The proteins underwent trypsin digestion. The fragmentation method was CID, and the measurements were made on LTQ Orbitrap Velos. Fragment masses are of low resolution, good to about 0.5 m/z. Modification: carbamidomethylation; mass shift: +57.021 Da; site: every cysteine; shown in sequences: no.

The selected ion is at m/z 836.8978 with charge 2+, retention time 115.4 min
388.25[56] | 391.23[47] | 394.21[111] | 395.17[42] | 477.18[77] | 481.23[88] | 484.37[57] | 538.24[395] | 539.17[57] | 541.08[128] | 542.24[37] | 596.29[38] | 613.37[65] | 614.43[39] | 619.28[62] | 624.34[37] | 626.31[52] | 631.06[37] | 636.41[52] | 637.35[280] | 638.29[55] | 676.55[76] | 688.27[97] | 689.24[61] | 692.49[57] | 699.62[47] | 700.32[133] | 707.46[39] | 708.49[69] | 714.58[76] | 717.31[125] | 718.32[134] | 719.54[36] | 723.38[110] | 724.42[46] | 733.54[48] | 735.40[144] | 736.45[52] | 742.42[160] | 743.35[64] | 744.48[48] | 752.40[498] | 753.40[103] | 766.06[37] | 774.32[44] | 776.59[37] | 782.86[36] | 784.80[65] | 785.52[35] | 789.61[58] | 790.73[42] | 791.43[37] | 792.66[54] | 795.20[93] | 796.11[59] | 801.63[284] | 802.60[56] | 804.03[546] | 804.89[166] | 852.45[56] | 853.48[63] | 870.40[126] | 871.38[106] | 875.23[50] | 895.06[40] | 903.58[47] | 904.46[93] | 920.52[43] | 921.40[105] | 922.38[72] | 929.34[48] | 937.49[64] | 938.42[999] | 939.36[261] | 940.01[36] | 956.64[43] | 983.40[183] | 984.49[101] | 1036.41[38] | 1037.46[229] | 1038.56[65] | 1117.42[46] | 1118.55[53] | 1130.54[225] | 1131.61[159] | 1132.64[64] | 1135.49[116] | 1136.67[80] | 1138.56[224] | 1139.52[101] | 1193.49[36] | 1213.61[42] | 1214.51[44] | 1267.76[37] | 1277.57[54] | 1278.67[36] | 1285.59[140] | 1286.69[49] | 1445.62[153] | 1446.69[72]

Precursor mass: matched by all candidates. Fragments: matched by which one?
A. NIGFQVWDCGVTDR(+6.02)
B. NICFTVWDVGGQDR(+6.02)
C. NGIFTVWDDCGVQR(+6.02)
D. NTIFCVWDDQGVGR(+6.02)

Answer: B

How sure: 0.99
Labelled peaks: b3 at 388.25 | y4 at 481.23 | y5 at 538.24 | y5 iso1 at 539.17 | y6 at 637.35 | y6 iso1 at 638.29 | b6-H2O at 717.31 | b6-NH3 at 718.32 | y12 2+ at 723.38 | b6 at 735.40 | b6 iso1 at 736.45 | y7 at 752.40 | y7 iso1 at 753.40 | b7-NH3 at 904.46 | b7 at 921.40 | b7 iso1 at 922.38 | y8 at 938.42 | y8 iso1 at 939.36 | b8 at 1036.41 | y9 at 1037.46 | y9 iso1 at 1038.56 | b9-H2O at 1117.42 | b9-NH3 at 1118.55 | b9 at 1135.49 | b9 iso1 at 1136.67 | y10 at 1138.56 | y10 iso1 at 1139.52 | y11 at 1285.59 | y11 iso1 at 1286.69 | y12 at 1445.62 | y12 iso1 at 1446.69